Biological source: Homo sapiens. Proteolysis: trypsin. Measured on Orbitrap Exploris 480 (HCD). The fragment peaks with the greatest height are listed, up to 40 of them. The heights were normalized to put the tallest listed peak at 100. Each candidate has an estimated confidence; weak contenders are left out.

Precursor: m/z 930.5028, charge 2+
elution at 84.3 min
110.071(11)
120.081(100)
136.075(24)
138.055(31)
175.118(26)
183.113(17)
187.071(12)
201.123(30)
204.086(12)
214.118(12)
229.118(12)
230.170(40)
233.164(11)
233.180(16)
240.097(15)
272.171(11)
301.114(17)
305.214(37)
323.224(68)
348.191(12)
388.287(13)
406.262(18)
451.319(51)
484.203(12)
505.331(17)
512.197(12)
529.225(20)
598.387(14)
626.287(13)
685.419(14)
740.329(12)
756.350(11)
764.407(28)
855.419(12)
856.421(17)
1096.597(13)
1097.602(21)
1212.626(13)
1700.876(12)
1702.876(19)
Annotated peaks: 120.081 F immonium; 451.319 y1; 305.214 intact tag; 764.407 b5; 136.075 Y immonium; 406.262 b1; 505.331 b2; 685.419 y3; 598.387 y2; 1096.597 y6
Assignment: (+304.21)-TVGSDTFYSFK(+304.21)
Estimated confidence: 99%
Mods: a TMTpro tag on the N-terminus and a TMTpro tag on K11
Elemental formula: C74[13C]14H132N14[15N]4O25
Monoisotopic mass: 1858.9962 Da
Mass error: -2.8 ppm
Intensity explained: 37%
Bond coverage: 6 of 10
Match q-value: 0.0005
Protein match: Kininogen-1 (KNG1, P01042)
Protein's organism: Homo sapiens
Measured neutral mass: 1858.991 Da
Order not shown by the fragments: G3-D5, T6-Y8